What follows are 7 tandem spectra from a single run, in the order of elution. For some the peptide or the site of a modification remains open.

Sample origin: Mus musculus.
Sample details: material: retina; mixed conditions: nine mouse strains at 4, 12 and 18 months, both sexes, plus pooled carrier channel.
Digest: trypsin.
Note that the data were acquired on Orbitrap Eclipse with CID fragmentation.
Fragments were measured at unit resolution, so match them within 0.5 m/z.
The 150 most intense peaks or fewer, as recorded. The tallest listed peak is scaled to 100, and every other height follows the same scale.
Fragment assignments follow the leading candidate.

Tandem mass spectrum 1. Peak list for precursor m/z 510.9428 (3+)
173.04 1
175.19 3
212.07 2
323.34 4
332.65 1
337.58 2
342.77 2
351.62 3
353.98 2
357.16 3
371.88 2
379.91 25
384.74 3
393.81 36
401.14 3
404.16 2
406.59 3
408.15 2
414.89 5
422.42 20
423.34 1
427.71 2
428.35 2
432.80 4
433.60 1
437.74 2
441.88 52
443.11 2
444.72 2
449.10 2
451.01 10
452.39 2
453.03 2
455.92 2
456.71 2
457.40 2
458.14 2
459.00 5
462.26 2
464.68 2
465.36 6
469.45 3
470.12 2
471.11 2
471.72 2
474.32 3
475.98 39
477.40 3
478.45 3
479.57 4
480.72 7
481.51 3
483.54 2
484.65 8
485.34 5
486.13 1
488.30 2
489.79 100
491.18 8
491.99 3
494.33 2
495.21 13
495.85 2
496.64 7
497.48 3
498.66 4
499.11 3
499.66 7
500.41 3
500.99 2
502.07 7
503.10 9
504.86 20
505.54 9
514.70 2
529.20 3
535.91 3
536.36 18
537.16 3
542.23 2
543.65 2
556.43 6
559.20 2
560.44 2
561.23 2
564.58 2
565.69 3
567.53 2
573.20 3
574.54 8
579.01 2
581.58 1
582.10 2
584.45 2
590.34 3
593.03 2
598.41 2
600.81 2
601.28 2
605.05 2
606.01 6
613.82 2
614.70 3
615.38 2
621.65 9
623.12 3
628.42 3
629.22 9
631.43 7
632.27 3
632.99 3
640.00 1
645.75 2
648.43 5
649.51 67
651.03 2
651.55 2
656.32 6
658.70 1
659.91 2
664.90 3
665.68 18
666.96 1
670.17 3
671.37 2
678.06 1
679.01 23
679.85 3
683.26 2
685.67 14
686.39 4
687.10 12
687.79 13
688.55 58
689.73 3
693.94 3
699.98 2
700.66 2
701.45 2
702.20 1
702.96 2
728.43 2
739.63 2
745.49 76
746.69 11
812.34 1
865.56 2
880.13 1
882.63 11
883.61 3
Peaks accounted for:
  745.49 y7
  649.51 b3
  688.55 y6
  441.88 y8^2
  393.81 b4^2
  679.01 b10^2
  422.42 b5^2
  536.36 b2
  882.63 y8
  451.01 b6^2
  465.36 b1
  537.16 b2 13C
  175.19 y1
  689.73 y6 13C
  883.61 y8 13C
Ranked matches: {"(tmtpro)-C(cam)ALHGGQTVQR": "confident"}
Precursor error: +0.5 ppm; Order taken from the database: Q7-Q10

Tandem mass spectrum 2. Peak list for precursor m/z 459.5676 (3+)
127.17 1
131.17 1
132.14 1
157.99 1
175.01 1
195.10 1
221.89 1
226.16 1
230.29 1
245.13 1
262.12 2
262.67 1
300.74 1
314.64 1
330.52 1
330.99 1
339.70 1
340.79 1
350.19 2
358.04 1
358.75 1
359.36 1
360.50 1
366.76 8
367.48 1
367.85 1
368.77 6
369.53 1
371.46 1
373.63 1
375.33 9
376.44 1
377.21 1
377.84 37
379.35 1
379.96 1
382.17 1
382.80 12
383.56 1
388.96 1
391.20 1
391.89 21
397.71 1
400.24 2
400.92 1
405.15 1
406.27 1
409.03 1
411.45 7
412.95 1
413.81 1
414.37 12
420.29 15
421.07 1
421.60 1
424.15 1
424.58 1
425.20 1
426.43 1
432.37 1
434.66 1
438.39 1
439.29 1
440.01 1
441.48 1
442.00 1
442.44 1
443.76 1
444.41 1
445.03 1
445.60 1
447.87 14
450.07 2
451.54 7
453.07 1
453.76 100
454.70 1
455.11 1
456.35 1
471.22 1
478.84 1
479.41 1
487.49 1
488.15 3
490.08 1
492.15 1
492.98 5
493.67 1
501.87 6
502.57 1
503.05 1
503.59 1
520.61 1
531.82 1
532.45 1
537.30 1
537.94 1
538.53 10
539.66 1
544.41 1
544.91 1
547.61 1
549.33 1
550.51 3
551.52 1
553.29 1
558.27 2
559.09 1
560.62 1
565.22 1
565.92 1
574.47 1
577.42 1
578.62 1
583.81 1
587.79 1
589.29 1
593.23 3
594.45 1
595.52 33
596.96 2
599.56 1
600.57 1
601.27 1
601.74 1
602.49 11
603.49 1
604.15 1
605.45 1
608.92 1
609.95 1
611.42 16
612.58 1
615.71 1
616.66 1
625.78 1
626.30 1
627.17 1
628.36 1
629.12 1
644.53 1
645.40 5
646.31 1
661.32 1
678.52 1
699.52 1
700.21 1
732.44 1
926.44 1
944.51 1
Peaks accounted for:
  453.76 parent-18^3
  595.52 y5
  391.89 b4^2
  420.29 b5^2
  382.80 b4-18^2
  538.53 y4
  375.33 y3
  366.76 y6^2
  411.45 b5-18^2
  501.87 b6^2
  492.98 b6-18^2
  645.40 b3
  262.12 y2
  646.31 b3 13C
  539.66 y4 13C
  376.44 y3 13C
Ranked matches: {"(tmtpro)-QD(-h2o)DHGYISR": "tentative", "(tmtpro)-QDD(-h2o)HGYISR": "tentative"}
Localization is not certain.

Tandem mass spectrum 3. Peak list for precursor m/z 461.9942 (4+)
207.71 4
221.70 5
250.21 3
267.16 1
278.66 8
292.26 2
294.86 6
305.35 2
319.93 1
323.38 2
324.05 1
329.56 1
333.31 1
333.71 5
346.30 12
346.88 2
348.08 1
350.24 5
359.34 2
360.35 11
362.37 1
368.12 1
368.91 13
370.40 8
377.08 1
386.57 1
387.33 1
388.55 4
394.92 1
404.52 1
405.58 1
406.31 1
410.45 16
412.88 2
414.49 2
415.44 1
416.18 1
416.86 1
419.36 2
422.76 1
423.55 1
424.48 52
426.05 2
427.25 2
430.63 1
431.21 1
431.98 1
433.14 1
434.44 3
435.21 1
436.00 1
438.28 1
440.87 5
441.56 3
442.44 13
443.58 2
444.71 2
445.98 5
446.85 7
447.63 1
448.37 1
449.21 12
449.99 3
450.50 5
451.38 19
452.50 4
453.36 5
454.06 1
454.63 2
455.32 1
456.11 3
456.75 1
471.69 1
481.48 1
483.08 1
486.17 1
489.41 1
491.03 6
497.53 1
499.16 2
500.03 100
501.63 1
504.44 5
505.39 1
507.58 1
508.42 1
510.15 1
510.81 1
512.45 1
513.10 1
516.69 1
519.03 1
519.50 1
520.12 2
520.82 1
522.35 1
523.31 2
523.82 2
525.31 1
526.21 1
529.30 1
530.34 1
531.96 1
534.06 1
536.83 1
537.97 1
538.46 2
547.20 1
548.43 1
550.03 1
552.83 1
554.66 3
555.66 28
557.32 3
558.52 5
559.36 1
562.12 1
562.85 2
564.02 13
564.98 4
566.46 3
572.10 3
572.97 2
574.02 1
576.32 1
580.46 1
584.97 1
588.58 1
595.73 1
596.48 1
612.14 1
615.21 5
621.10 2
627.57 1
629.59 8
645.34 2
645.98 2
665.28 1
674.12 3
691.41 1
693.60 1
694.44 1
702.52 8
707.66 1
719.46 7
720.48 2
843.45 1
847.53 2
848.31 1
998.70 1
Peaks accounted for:
  500.03 y6^2
  424.48 b5^2
  555.66 b8-18^2 or y7-17^2
  451.38 y1 or y5^2
  442.44 b1 or y5-18^2
  564.02 y7^2
  360.35 b4^2
  629.59 b9^2
  702.52 y10^2
  719.46 b4
  674.12 y9^2
  847.53 b5
  720.48 b4 13C
Ranked matches: {"(tmtpro)-HGGYQPSD(-h2o)EHK(tmtpro)": "tentative", "(tmtpro)-HGGYQPSDE(-h2o)HK(tmtpro)": "doubtful", "(tmtpro)-HGGYQPS(-h2o)DEHK(tmtpro)": "doubtful"}
Localization is not certain.

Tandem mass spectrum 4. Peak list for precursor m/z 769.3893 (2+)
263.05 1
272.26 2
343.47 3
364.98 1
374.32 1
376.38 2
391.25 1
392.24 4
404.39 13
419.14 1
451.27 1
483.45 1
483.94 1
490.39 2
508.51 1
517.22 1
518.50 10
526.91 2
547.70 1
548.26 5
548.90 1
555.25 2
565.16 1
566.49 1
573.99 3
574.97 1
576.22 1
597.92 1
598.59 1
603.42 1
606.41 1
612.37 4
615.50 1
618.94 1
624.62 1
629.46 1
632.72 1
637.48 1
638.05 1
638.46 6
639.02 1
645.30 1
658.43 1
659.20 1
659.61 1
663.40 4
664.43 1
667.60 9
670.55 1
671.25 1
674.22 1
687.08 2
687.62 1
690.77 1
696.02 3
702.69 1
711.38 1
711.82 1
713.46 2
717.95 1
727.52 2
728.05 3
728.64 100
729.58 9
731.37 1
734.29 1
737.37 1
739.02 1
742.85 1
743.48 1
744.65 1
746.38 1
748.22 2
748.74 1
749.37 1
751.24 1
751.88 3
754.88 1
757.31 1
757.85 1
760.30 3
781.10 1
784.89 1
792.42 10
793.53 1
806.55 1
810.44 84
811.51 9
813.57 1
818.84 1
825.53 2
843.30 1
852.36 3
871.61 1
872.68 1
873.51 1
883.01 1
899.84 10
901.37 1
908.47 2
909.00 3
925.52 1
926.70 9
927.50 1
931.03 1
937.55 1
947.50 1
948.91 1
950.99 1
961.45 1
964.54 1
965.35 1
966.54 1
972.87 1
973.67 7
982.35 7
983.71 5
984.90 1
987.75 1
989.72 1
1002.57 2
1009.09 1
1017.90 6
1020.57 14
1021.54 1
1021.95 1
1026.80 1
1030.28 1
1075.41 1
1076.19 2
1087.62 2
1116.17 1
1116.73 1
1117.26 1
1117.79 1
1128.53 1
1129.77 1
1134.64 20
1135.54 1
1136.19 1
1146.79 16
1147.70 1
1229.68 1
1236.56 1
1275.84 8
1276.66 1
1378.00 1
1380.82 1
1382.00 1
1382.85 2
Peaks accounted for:
  728.64 b4
  810.44 y7
  1134.64 y10
  1146.79 b8
  1020.57 y9
  404.39 b1
  518.50 b2
  792.42 y7-18
  811.51 y7 13C
  926.70 b6
  729.58 b4 13C
  1275.84 b9
  983.71 b7
  392.24 y3
  612.37 y5
  490.39 a2
  1021.54 y9 13C
  793.53 y7-18 13C
  1135.54 y10 13C
  1147.70 b8 13C
  1276.66 b9 13C
  984.90 b7 13C
Ranked matches: {"(tmtpro)-VNPLPTGYEDE": "confident"}
Precursor error: +0.5 ppm; Order taken from the database: P3-L4, P5-T6, D10-E11

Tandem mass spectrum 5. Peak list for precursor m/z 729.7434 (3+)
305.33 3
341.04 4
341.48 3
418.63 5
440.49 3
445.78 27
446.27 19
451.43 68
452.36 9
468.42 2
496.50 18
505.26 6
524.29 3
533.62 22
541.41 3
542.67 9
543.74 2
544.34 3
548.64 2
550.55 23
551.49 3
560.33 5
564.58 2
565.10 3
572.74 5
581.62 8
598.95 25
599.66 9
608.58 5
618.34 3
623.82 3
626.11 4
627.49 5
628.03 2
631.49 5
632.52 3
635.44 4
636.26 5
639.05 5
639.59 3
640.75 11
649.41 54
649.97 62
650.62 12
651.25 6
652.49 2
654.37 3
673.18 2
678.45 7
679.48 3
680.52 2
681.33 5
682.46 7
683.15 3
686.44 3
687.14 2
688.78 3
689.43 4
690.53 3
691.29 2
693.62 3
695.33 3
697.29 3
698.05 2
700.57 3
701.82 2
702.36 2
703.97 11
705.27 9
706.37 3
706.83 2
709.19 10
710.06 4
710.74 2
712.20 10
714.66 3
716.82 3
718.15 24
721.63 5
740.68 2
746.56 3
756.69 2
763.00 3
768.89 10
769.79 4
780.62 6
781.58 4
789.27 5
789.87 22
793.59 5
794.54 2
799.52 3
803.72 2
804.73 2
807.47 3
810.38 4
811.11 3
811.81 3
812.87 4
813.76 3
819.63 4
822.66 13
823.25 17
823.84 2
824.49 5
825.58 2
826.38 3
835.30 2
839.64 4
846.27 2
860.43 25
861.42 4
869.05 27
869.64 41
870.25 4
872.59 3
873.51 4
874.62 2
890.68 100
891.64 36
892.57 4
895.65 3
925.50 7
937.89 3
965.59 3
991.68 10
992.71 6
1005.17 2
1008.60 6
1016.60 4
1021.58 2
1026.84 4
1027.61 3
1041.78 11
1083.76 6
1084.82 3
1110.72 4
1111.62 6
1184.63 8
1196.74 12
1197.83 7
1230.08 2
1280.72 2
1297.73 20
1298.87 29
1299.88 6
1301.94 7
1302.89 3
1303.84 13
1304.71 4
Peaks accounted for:
  890.68 y5
  451.43 y1
  649.41 b10^2
  891.64 y5 13C
  445.78 y5^2
  598.95 b9^2
  550.55 y2
  533.62 b8-18^2 or y2-17
  1297.73 b10
  496.50 y6^2
  1196.74 b9
  991.68 y6
  542.67 b8^2
  581.62 y8^2
  1197.83 b9 13C
  925.50 b6
  992.71 y6 13C
  793.59 y4
  551.49 y2 13C
  794.54 y4 13C
Ranked matches: {"(tmtpro)-FGVSETTGLTPDQVK(tmtpro)": "confident"}
Precursor error: +0.2 ppm; Order taken from the database: F1-T6, D12-Q13

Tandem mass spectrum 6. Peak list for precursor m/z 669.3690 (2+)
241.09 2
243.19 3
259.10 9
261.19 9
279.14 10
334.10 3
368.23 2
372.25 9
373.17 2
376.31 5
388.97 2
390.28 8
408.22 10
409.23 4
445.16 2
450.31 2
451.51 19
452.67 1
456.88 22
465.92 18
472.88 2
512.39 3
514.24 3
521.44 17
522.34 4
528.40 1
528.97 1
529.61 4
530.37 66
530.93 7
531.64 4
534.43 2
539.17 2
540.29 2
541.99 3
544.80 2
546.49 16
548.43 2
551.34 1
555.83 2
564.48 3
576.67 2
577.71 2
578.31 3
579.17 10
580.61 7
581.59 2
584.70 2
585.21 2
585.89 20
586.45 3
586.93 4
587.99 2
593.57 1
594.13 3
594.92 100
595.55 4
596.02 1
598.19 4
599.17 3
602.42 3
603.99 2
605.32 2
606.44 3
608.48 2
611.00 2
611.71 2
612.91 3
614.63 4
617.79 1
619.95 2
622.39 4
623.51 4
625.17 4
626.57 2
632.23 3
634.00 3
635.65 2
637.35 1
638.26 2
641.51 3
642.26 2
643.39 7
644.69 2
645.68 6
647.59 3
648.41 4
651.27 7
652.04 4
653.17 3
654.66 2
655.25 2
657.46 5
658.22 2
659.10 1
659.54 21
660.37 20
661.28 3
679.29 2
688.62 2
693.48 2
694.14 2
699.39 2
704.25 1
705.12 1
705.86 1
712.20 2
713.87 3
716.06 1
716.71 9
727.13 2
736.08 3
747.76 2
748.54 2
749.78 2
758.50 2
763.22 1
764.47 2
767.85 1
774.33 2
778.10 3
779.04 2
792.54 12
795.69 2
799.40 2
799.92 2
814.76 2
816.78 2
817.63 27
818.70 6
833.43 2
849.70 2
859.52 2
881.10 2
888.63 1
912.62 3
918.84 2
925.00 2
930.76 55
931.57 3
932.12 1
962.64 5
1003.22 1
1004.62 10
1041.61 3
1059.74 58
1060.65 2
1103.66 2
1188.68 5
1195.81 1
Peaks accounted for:
  1059.74 b8
  930.76 b7
  817.63 b6
  659.54 b4
  521.44 y4
  546.49 b3
  792.54 y7
  279.14 y2
  408.22 y3
  261.19 y2-18
  716.71 b5
  390.28 y3-18
  818.70 b6 13C
  962.64 y9
  376.31 b1
  522.34 y4 13C
  622.39 y5
  641.51 b4-18
  931.57 b7 13C
  912.62 b7-18
  1060.65 b8 13C
Ranked matches: {"(tmtpro)-AGLLGTLEEM": "confident"}
Precursor error: +0.1 ppm; Order taken from the database: G2-L3, E9-M10

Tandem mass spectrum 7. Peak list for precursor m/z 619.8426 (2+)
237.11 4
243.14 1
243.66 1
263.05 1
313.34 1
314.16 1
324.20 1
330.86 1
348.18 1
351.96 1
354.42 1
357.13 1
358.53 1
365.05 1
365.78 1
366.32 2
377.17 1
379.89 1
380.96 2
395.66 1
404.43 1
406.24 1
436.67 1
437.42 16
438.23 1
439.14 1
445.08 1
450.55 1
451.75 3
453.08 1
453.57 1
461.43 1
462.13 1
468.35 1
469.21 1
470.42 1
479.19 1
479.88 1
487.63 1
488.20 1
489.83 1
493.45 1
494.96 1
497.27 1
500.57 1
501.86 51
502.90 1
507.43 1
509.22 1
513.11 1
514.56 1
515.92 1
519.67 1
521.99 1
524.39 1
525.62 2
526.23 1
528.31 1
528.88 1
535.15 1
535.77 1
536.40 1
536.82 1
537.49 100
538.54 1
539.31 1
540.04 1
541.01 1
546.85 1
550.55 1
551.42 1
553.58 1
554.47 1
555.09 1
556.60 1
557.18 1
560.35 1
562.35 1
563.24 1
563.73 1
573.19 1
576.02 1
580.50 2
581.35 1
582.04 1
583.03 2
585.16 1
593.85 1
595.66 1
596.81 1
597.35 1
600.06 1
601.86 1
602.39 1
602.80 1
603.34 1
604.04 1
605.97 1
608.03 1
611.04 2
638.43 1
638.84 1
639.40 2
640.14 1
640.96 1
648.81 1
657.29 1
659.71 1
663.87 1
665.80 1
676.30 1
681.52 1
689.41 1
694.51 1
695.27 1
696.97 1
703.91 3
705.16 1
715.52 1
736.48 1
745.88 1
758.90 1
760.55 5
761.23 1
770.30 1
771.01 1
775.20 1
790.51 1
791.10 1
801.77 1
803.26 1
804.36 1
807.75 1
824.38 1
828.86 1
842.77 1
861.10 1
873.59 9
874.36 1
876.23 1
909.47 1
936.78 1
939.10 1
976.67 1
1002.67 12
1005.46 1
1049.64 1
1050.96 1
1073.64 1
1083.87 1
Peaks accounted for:
  1002.67 b6
  873.59 b5
  760.55 b4
  237.11 y2
  611.04 parent-18^2
  366.32 y3
Ranked matches: {"(tmtpro)-MNPLLEAF": "fairly confident"}
Precursor error: +0.4 ppm; Order taken from the database: M1-L4, A7-F8